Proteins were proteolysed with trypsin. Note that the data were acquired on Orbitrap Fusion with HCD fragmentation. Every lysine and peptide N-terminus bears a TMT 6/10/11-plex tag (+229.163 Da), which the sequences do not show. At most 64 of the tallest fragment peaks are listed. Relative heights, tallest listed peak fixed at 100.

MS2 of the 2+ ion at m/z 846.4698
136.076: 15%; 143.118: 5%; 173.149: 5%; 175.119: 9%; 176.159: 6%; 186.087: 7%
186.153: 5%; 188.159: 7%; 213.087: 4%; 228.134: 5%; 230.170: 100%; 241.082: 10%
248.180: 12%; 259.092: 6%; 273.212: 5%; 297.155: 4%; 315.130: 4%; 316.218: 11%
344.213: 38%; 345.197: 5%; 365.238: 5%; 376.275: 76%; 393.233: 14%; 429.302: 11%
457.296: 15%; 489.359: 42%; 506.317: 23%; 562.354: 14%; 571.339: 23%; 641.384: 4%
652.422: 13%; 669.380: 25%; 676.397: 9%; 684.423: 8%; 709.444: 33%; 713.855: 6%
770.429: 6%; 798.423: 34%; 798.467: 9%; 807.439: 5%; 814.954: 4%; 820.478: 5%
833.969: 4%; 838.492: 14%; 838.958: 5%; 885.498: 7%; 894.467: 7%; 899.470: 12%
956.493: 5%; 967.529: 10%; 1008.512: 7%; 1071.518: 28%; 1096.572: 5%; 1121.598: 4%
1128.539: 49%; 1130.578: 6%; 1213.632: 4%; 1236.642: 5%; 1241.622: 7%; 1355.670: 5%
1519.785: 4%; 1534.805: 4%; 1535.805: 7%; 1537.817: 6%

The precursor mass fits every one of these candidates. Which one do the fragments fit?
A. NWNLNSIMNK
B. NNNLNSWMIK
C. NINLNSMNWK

Candidate C. Ion types: b and y; matched: 2 for A, 3 for B and 14 for C.

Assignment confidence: near certain, 99%
Peak assignments: 230.170 -> intact tag, 316.218 -> a1, 344.213 -> b1, 376.275 -> y1, 429.302 -> a2, 457.296 -> b2, 562.354 -> y2, 571.339 -> b3, 676.397 -> y3, 684.423 -> b4, 798.467 -> b5, 807.439 -> y4, 885.498 -> b6, 894.467 -> y5, 1008.512 -> y6, 1121.598 -> y7, 1130.578 -> b8